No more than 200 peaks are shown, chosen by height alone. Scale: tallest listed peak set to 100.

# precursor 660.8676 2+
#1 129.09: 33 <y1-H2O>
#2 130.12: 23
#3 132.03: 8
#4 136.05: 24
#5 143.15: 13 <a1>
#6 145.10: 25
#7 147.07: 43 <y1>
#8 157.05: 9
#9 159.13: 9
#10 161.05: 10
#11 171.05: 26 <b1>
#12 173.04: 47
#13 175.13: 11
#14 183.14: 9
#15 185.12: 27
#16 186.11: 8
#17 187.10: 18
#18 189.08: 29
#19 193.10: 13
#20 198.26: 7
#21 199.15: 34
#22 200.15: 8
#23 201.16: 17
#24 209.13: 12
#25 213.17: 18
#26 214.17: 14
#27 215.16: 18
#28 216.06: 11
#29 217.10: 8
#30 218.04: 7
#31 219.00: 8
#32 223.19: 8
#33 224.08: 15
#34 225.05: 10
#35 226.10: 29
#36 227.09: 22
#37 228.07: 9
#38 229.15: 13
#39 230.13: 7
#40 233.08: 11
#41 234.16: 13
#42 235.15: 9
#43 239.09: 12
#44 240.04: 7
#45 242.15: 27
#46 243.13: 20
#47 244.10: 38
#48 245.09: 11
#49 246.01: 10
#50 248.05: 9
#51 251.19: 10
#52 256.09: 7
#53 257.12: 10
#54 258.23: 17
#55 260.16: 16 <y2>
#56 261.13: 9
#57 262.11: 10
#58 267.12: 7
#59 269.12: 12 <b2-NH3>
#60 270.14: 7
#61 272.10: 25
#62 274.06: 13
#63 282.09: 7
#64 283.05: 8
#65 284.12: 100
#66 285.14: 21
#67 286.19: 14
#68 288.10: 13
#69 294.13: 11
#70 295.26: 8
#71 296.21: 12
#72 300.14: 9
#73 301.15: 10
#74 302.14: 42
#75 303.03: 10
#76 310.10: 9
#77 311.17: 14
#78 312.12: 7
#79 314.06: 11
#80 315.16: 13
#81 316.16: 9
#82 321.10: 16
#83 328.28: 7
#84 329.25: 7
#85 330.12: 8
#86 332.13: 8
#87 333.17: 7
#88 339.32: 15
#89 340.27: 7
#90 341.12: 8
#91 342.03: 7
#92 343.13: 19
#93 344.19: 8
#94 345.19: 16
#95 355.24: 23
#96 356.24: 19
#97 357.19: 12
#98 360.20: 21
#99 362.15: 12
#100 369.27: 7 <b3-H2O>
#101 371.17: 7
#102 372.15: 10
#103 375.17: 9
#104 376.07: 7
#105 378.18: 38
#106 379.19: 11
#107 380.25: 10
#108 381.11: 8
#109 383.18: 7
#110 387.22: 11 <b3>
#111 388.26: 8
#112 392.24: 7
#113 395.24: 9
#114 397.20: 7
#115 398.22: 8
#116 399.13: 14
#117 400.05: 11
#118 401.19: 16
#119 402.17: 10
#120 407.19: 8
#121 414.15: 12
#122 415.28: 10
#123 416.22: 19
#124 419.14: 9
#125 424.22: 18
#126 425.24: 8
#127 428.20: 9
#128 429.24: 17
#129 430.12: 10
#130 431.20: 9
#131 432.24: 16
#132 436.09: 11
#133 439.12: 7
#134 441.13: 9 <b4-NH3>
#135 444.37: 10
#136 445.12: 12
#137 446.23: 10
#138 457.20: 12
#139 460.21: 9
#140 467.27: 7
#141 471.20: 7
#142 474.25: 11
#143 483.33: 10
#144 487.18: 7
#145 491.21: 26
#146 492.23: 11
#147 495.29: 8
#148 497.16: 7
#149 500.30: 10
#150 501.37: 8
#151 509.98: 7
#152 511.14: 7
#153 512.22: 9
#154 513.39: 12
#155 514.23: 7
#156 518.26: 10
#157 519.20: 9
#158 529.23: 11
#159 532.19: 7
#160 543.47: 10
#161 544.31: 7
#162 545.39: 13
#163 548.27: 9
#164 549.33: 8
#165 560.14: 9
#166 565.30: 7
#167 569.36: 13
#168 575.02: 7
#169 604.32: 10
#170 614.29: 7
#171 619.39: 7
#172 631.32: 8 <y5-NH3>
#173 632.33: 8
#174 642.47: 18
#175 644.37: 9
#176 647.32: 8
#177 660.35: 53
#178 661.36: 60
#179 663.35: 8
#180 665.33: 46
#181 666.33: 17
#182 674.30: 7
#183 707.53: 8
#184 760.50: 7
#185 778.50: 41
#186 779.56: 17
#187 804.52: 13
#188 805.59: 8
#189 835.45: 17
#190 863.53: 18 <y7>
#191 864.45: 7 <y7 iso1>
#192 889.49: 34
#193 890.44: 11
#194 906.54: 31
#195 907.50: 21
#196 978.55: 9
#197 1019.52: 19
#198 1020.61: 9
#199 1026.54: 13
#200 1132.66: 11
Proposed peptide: (+42.01)-QDTASKM(+15.99)KLLK
Confidence: high
Monoisotopic mass: 1319.7119 Da
Mass error: +6.6 ppm
Intensity explained: 7%
Bonds covered: 5 of 10
Observed mass: 1319.721 Da

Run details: Species listed for the study: Saccharomyces cerevisiae and Caenorhabditis elegans. Conditions of this sample: strain: BY4741 pdr5 deletion; material: whole-cell lysate; medium: SC-Ura with 2% galactose; time: 6 h galactose induction. The instrument in this experiment was Orbitrap Fusion Lumos. Fragment tolerance: 0.5 m/z.